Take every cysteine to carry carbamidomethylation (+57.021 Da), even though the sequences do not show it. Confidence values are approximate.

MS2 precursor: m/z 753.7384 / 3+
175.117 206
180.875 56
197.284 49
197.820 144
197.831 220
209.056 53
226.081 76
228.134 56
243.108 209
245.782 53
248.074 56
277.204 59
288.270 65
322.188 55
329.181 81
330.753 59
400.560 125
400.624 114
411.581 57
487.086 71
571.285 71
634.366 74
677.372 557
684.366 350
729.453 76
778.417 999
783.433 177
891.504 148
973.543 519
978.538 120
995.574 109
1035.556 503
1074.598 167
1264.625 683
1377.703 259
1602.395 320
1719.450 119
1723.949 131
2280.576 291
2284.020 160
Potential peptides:
#1 NQITNLVVIGGDGSLTGANLFR	99%
Chemical formula: C98H163N29O32
Calculated mass: 2258.2019 Da
Bonds covered: 13 of 21
Residues whose order the peaks leave open: N1-Q2, I3-N5, G10-D12, G17-L20
Annotation: 778.42 y7, 1264.63 y13, 677.37 y6, 1035.56 y10, 684.37 b6, 1377.70 y14, 243.11 b2, 175.12 y1, 783.43 b7, 891.50 y8, 978.54 y9, 995.57 b9, 329.18 int. ITN, 226.08 b2-NH3, 571.29 b5, 228.13 int. NL, 322.19 y2

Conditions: Sample organism: Schistosoma mansoni. The protease here was trypsin. Acquisition was done on Q Exactive HF.